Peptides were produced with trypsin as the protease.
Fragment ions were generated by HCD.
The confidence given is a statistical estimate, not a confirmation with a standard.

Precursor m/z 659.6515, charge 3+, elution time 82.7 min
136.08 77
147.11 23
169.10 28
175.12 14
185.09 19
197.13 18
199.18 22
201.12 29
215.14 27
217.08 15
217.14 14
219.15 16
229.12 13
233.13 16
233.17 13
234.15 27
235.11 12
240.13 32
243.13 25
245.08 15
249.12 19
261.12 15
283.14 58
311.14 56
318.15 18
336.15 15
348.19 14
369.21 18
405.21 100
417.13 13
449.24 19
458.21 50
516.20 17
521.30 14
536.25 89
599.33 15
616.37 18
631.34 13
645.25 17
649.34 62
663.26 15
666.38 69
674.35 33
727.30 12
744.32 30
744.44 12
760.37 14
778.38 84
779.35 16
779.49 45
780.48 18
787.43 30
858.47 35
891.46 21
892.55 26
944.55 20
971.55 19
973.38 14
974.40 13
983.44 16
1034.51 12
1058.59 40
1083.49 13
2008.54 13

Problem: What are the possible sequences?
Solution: FYFVGDEDLLEIMGNSK
Probability correct: 0.99

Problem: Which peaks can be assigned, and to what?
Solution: 147.11 y1, 234.15 y2, 348.19 y3, 405.21 y4, 536.25 y5, 649.34 y6, 778.38 y7, 891.46 y8, 760.37 y14 2+, 311.14 b2, 458.21 b3, 973.38 b8, 283.14 a2, 201.12 int(DL-CO), 215.14 int(LE-CO), 217.08 int(DE-CO), 229.12 int(DL), 243.13 int(LE), 245.08 int(DE), 417.13 int(GDED), 136.08 immonium Y
Probable co-eluting peptide: ASQDENVPAAVLLSTFIAK (3+, m/z 658.69): 645.25 b6, 666.38 y6, 744.32 b7, 892.55 y8, 983.44 b10